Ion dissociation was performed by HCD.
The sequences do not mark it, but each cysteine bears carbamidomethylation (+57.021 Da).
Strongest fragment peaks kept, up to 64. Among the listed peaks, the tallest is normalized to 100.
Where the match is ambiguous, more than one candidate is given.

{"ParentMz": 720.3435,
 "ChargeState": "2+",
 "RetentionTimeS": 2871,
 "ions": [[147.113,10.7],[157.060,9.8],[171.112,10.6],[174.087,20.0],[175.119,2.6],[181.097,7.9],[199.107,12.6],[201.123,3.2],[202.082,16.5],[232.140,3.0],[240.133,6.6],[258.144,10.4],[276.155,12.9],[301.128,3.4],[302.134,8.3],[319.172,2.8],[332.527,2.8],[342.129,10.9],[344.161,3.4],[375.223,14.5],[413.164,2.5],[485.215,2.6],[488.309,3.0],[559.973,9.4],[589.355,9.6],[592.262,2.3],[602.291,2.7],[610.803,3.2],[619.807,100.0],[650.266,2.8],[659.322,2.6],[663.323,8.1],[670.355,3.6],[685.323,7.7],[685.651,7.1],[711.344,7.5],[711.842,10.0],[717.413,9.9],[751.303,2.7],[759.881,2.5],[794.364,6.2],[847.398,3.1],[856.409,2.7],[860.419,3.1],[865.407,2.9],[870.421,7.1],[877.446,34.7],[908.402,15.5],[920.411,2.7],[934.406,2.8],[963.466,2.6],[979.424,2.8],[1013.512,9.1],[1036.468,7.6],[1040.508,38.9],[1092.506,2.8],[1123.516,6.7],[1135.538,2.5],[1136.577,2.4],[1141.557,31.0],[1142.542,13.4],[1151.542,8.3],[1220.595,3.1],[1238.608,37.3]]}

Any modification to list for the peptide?
The answer is no.

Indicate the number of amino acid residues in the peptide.
Residue count: 12.

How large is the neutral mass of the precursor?
The calculation (m/z − 1.00728) × 2 returns 1438.672 Da.

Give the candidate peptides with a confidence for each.
NSPTYCQTIVEK
Posterior probability: 0.99
Also possible: n/a

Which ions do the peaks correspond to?
147.113 -> y1 | 171.112 -> int. PT-CO | 174.087 -> a2 | 181.097 -> int. PT-H2O | 199.107 -> int. PT | 202.082 -> b2 | 258.144 -> y2-H2O | 276.155 -> y2 | 375.223 -> y3 | 488.309 -> y4 | 589.355 -> y5 | 610.803 -> y10-H2O 2+ | 619.807 -> y10 2+ | 663.323 -> y11 2+ | 711.344 -> prec-H2O 2+ | 711.842 -> prec-H2O 2+ iso1 | 717.413 -> y6 | 751.303 -> int. PTYCQT | 860.419 -> y7-NH3 | 877.446 -> y7 | 1040.508 -> y8 | 1141.557 -> y9 | 1220.595 -> y10-H2O | 1238.608 -> y10

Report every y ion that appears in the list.
y1, y2, y3, y4, y5, y6, y7, y8, y9, y10 and y11.

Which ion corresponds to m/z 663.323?
At m/z 663.323: y11 2+, corresponding to the last 11 residues (SPTYCQTIVEK), charge 2+.